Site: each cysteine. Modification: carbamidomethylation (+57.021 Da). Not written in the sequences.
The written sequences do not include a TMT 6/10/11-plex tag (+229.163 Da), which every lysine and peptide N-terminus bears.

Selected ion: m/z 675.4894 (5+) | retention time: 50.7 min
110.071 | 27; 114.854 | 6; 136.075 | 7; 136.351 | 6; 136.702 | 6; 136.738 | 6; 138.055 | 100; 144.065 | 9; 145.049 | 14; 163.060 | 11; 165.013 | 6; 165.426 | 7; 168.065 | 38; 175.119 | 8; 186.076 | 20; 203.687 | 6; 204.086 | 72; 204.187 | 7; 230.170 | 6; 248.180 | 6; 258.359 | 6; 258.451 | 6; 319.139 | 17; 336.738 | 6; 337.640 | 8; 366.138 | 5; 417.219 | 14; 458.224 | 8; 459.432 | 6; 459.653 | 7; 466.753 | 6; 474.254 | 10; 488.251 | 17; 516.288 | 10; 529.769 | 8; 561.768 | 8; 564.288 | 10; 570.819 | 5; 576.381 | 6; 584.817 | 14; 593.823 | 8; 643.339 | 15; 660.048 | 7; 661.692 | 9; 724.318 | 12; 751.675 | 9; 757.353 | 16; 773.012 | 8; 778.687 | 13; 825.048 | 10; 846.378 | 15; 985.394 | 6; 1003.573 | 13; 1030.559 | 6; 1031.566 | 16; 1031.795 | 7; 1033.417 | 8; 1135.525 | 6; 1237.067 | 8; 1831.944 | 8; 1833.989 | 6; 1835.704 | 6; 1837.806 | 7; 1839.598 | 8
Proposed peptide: RHEEGHM(ox)LNCTCFGQGR, glycosylated (about 1038 Da of glycan, composition uncertain), taking the precursor as the M+1 isotope peak (prob. 90%)
Fragment matches:
- 110.071: imm. H
- 138.055: ox HexNAc fragment
- 144.065: ox HexNAc fragment
- 168.065: ox HexNAc-2H2O
- 175.119: y(1)
- 186.076: ox HexNAc-H2O
- 204.086: ox HexNAc
- 230.170: tag ion
- 366.138: ox HexHexNAc
- 417.219: y(4)
- 488.251: b(6)²⁺
- 561.768: b(7)²⁺
- 564.288: y(5)
- 724.318: y(6)
- 778.687: Y0³⁺
- 846.378: Y1³⁺
- 985.394: y(8)

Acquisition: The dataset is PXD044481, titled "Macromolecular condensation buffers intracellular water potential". Sample source (organism): Mus musculus. Recorded for this sample: material: primary lung fibroblasts; tmt channels: control, hypoosmotic, hyperosmotic, low temperature, high temperature (duplicates) mixed in one run. The peptides result from digestion with trypsin. Spectra were acquired by HCD fragmentation; the instrument was Q Exactive.